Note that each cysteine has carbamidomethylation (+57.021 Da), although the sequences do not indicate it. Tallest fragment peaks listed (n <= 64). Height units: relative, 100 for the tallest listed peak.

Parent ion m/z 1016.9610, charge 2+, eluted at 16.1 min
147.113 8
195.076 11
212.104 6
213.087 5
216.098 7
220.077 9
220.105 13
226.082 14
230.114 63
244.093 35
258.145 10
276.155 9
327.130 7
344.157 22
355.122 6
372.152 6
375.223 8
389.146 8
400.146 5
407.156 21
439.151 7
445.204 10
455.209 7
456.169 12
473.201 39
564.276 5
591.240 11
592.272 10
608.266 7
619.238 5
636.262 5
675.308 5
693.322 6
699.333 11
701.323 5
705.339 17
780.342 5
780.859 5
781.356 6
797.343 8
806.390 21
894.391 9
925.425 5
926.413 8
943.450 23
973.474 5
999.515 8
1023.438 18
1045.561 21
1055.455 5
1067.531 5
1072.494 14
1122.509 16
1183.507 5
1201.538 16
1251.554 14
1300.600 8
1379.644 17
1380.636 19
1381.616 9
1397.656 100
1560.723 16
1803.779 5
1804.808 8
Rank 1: TQNEYPVEEHTSNEVEK
Match probability: 99%
Mods: none
Theoretical neutral mass: 2031.9021 Da
Share of listed intensity explained: 73%
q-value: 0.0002
Organism: Plasmodium falciparum
Neutral mass: 2031.907 Da
What each peak is:
- 147.113: y1
- 212.104: b2-H2O
- 213.087: b2-NH3
- 216.098: int NE-CO
- 226.082: int NE-H2O
- 230.114: b2
- 244.093: int NE
- 258.145: y2-H2O
- 276.155: y2
- 327.130: b3-NH3
- 344.157: b3
- 372.152: int QNE
- 375.223: y3
- 389.146: int NEY-H2O
- 407.156: int NEY
- 445.204: a4
- 456.169: b4-NH3
- 473.201: b4
- 592.272: y10-H2O 2+
- 608.266: a5
- 619.238: b5-NH3
- 636.262: b5
- 693.322: int PVEEHT
- 699.333: y12 2+
- 705.339: y6
- 780.859: y13 2+
- 781.356: y13 2+ iso1
- 806.390: y7
- 926.413: y8-NH3
- 943.450: y8
- 1055.455: y9-NH3
- 1072.494: y9
- 1201.538: y10
- 1300.600: y11
- 1379.644: y12-H2O
- 1380.636: y12-NH3
- 1397.656: y12
- 1560.723: y13

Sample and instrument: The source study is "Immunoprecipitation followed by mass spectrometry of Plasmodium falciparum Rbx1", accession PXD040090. The origin of the sample is Plasmodium falciparum 3D7. Sample details: genotype: episomal PfRbx1-myc expression; treatment: Myc-Trap immunoprecipitation; extract: anti-Myc immunoprecipitate eluate. The protein sample was treated with trypsin for digestion. MS instrument: Q Exactive HF | fragmentation: HCD.